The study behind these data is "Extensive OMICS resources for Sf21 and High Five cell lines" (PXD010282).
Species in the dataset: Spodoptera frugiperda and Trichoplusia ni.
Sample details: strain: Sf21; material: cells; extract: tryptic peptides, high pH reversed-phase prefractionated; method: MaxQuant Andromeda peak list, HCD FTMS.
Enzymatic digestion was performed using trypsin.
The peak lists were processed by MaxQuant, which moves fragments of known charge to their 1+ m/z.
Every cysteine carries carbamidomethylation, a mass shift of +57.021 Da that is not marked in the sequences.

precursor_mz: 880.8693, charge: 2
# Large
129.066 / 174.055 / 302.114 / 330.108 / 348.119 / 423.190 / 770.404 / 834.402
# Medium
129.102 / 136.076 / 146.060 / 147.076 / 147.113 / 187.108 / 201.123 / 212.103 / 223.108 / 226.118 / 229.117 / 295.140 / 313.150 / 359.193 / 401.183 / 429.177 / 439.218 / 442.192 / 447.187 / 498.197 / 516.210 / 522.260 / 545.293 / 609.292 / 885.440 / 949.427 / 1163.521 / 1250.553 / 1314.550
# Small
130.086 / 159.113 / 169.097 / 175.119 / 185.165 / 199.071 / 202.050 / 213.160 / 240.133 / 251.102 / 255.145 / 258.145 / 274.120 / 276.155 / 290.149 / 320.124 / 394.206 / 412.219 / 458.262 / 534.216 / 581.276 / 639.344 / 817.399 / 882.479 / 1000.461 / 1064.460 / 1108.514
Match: EW[Dioxidation]VSYDDPQSVM[Oxidation]EK (90%)
Mods: dioxidation on W2 and oxidation on M12 | Formula: C75H109N17O30S | Precursor error: -0.4 ppm | Matched intensity: 65% | Cleavages seen: 11 of 13 | Order not shown by the fragments: E1-W2, P8-Q9
Matched peaks: 330.108 -> b(2)-18; 348.119 -> b(2); 834.402 -> y(7); 770.404 -> y(7)-64; 423.190 -> y(3); 609.292 -> y(5); 1250.553 -> y(11)-64; 147.113 -> y(1); 429.177 -> b(3)-18; 136.076 -> Y immonium; 226.118 -> int. PQ; 447.187 -> b(3); 516.210 -> b(4)-18; 545.293 -> y(5)-64; 522.260 -> y(4); 313.150 -> int. PQS; 359.193 -> y(3)-64; 187.108 -> int. VS; 223.108 -> int. SY-28; 949.427 -> y(8); 1314.550 -> y(11); 129.102 -> y(1)-18; 1163.521 -> y(10)-64; 295.140 -> int. PQS-18; 258.145 -> y(2)-18; 276.155 -> y(2); 1000.461 -> y(9)-64; 251.102 -> int. SY; 130.086 -> y(1)-17; 1064.460 -> y(9); 320.124 -> a(2); 458.262 -> y(4)-64; 169.097 -> int. VS-18; 534.216 -> b(4); 159.113 -> int. VS-28; 412.219 -> int. PQSV